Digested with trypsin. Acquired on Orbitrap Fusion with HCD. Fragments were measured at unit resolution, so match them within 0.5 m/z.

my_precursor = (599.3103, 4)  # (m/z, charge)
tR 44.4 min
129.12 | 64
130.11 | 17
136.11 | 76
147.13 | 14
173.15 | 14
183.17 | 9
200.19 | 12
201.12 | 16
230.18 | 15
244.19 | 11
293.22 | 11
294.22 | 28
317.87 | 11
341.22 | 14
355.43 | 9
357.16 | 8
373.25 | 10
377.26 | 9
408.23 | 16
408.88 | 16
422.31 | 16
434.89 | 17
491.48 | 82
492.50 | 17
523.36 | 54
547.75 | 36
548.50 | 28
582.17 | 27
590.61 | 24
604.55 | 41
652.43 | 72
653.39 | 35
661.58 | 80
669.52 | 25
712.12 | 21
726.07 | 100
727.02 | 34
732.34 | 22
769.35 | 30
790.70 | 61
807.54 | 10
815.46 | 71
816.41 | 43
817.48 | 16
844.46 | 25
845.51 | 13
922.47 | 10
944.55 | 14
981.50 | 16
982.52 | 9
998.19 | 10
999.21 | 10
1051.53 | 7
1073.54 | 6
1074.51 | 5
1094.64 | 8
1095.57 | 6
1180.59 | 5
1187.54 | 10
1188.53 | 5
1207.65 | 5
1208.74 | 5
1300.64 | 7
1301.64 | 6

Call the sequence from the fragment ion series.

The precursor ion (m/z 599.3103, charge 4+) has a neutral mass of 2393.212 Da.

y ions read from the C-terminal end; the starting point is water plus a proton (19.018):
y1 147.13: +128.11 = K/Q
y2 294.22: +147.09 = F
y3 422.31: +128.09 = K/Q
y4 523.36: +101.05 = T
y5 652.43: +129.07 = E
y6 815.46: +163.03 = Y
y7 944.55: +129.09 = E
y8 1073.54: +128.99 = E
y9 1187.54: +114.00 = N
y10 1300.64: +113.10 = L/I
Delta mass, final y ion to intact peptide (MH+): 1093.58 = a gap, not read here

b-ion ladder, read starting at the N-terminus, from a single proton (1.007):
b2 201.12: +200.11 = possibly A + E, or C + P, or L/I + S, or T + V
b 844.46: +643.34 = a gap, not read here
b 981.50: +137.04 = H
b 1094.64: +113.14 = L/I
b 1207.65: +113.01 = L/I

That gives [gap 200.11][gap 643.34]HLLNEEYET(K/Q)F(K/Q); these steps do not settle the rest. Mass does not tell L from I, so L stands for either.

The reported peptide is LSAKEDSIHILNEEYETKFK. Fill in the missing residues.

200.11: LS, 200.116 by calculation
643.34: AKEDSI, 643.318 by calculation
Whole peptide: calculated 2393.211 Da, measured 2393.212.

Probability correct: 0.99
Labelled peaks: y_1-H2O = 129.12 | Y immonium = 136.11 | y_1 = 147.13 | a_2 = 173.15 | b_2-H2O = 183.17 | b_2 = 201.12 | a_3 = 244.19 | y_2 = 294.22 | b_7-H2O^2+ = 357.16 | y_6^2+ = 408.23 | y_3 = 422.31 | b_9^2+ = 491.48 | y_4 = 523.36 | b_10^2+ = 547.75 | b_11^2+ = 604.55 | y_5 = 652.43 | y_5 isotope = 653.39 | b_12^2+ = 661.58 | b_13^2+ = 726.07 | y_18^3+ = 732.34 | b_14^2+ = 790.70 | y_6 = 815.46 | y_6 isotope = 816.41 | b_8 = 844.46 | b_8 isotope = 845.51 | y_7 = 944.55 | b_9 = 981.50 | b_9 isotope = 982.52 | y_16^2+ = 998.19 | y_8 = 1073.54 | y_8 isotope = 1074.51 | b_10 = 1094.64 | b_10 isotope = 1095.57 | y_9 = 1187.54 | y_9 isotope = 1188.53 | b_11 = 1207.65 | y_10 = 1300.64 | y_10 isotope = 1301.64